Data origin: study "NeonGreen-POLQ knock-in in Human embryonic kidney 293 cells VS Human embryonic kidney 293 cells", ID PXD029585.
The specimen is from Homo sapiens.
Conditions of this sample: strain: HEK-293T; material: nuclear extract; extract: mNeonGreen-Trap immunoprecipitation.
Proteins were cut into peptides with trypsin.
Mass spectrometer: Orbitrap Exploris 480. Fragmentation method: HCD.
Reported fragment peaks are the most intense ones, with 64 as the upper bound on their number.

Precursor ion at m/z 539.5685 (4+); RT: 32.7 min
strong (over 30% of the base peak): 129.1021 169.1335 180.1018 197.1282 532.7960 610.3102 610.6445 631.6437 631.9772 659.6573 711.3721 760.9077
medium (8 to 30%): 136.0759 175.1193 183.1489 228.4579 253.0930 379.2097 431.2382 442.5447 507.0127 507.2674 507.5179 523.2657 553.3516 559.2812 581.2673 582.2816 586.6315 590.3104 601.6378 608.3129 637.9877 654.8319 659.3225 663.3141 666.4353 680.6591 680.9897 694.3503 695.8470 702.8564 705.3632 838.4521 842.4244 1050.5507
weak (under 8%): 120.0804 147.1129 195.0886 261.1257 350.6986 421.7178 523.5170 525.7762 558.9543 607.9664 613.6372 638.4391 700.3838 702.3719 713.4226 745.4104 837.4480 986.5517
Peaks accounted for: y1 (175.12) | y9 (1050.55) | y9 2+ (525.78) | y13 2+ (745.41) | b5 (553.35) | b6 (666.44) | y9-CH4SO (986.55) | y13-CH4SO 2+ (713.42) | b2-NH3 2+ (120.08) | a6 (638.44)
Interpretation: VRVPTIPITKPHTM[+15.9949]KPAPR (60%) / another sequence or form (40%)